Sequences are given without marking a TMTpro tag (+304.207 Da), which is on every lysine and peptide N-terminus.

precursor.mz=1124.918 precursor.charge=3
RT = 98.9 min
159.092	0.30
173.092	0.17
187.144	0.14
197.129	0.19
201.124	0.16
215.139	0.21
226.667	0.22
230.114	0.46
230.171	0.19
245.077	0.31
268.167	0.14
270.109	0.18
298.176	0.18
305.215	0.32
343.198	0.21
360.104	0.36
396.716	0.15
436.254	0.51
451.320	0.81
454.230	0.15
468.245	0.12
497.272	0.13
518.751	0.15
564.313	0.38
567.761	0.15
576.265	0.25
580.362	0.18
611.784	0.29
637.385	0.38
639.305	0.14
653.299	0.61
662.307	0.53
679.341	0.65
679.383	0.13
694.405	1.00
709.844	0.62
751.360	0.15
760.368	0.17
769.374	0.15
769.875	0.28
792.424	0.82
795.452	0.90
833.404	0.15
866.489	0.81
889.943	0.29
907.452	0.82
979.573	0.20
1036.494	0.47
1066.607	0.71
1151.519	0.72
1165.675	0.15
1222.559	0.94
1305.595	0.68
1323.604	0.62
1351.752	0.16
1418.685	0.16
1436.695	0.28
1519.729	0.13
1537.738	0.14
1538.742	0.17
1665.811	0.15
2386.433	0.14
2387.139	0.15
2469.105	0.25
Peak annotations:
451.320 y1
580.362 y2
637.385 y3
694.405 y4
795.452 y5
866.489 y6
979.573 y7
1066.607 y8
1165.675 y9
1351.752 y10
436.254 b1
564.313 b2
679.341 b3
792.424 b4
907.452 b5
1036.494 b6
1151.519 b7
1222.559 b8
1323.604 b9
1436.695 b10
1537.738 b11
662.307 b3-NH3
1305.595 b9-H2O
1418.685 b10-H2O
1519.729 b11-H2O
173.092 int AT
187.144 int TL-CO
197.129 int TL-H2O
201.124 int SL
215.139 int TL
230.114 int TQ
245.077 int DE
343.198 int LTQ
360.104 int DED
159.092 immonium W
305.215 intact tag
1538.742 b11 isotope
Candidates, best first:
- MQDLDEDATLTQLATAWVSLATGGEK (99%)
Mods: only the fixed ones
Calculated mass: 3371.7416 Da
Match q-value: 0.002
Organism: Homo sapiens
Measured neutral mass: 3371.732 Da
Stretches of unproven order: Q12-A16

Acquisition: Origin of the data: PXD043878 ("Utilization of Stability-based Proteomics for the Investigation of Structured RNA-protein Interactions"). The sample originates from Homo sapiens. Conditions of this sample: strain: LNCaP; material: nuclear lysate. Proteolysis: trypsin. Instrument and fragmentation method: Orbitrap Exploris 480, HCD.